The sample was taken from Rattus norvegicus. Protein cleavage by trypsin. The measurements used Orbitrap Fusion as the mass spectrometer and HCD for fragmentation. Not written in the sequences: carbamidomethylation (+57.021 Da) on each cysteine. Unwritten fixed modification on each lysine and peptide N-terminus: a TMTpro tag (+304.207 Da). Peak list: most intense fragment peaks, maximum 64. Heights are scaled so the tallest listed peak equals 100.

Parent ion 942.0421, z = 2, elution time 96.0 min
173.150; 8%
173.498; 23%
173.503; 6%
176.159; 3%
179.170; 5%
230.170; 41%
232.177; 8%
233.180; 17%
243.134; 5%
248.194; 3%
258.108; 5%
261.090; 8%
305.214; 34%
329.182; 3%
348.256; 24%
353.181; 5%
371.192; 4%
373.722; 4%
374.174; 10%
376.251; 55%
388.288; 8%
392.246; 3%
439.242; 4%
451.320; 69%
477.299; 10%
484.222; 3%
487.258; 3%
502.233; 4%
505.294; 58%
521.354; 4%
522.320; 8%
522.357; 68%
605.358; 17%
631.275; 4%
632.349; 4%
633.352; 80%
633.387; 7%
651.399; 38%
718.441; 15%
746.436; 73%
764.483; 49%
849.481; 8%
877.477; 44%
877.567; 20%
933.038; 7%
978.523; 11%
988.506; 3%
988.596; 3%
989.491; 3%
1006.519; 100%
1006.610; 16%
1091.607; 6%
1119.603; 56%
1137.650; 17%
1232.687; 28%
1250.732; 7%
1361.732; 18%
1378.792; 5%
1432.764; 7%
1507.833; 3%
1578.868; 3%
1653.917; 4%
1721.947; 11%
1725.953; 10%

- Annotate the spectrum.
  * 451.320 = y1
* 522.357 = y2
* 651.399 = y3
* 764.483 = y4
* 877.567 = y5
* 1006.610 = y6
* 1137.650 = y7
* 1250.732 = y8
* 1378.792 = y9
* 1507.833 = y10
* 376.251 = b1
* 505.294 = b2
* 633.352 = b3
* 746.436 = b4
* 877.477 = b5
* 1006.519 = b6
* 1119.603 = b7
* 1232.687 = b8
* 1361.732 = b9
* 1432.764 = b10
* 633.387 = y3-18
* 988.596 = y6-18
* 988.506 = b6-18
* 989.491 = b6-17
* 348.256 = a1
* 477.299 = a2
* 605.358 = a3
* 718.441 = a4
* 849.481 = a5
* 978.523 = a6
* 1091.607 = a7
* 933.038 = precursor-18^2
* 243.134 = int. EI
* 258.108 = int. EQ
* 261.090 = int. ME
* 353.181 = int. EQL-18
* 371.192 = int. EQL
* 374.174 = int. LME
* 487.258 = int. LMEI
* 502.233 = int. EQLM
* 305.214 = tag ion

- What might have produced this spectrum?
    AEQLMEILEAK 99%

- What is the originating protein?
  Cytochrome P450, family 46, subfamily a, polypeptide 1 (Cyp46a1, A0ABK0LFA2), residues 161 to 171 (shared; other genes: 1).

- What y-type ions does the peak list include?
  y1, y2, y3, y4, y5, y6, y7, y8, y9 and y10.

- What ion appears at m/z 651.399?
  For m/z 651.399, the assignment is y3: the last 3 residues (EAK), charge 1+.